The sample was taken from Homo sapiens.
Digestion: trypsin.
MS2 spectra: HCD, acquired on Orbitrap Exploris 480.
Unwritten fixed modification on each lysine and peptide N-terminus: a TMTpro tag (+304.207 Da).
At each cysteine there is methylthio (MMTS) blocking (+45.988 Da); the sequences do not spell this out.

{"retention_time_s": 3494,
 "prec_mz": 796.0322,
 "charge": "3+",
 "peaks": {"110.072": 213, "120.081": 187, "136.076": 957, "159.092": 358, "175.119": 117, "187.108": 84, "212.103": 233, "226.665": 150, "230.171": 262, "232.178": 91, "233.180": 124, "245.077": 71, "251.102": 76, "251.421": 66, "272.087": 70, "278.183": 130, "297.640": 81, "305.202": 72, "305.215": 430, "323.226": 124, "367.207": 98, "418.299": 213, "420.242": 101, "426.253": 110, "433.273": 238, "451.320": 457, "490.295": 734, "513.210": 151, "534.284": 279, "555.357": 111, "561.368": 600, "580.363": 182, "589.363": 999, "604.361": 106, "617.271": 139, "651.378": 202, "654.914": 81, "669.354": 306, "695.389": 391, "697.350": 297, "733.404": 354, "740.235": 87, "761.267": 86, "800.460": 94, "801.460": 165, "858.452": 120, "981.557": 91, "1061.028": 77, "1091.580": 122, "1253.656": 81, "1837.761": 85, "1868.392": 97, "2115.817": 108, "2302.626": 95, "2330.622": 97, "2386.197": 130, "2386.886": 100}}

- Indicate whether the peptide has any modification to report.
  Negative.

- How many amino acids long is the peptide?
  It has 14 residues.

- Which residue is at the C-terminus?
  The residue is lysine (K).

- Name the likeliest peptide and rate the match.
  QGVPNWDCDYYDEK
P(correct): 99%
Competing matches: nothing close

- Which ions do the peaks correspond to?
  imm Y at 136.076, imm W at 159.092, int. PN at 212.103, int. DE at 245.077, cleaved tag at 305.215, b1 at 433.273, y1 at 451.320, b2 at 490.295, int. PNWD at 513.210, a3 at 561.368, y2 at 580.363, b3 at 589.363, y3 at 695.389, b5 at 800.460, y4 at 858.452

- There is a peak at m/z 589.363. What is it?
  The ion b3 gives the peak at m/z 589.363; it corresponds to the first 3 residues (QGV), charge 1+.

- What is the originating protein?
  Methionine--tRNA ligase, mitochondrial (MARS2, Q96GW9), residues 377 to 390.

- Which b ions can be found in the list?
  b1, b2, b3 and b5.

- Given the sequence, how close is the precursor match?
  The expected m/z is 796.0374, making the error -6.5 ppm.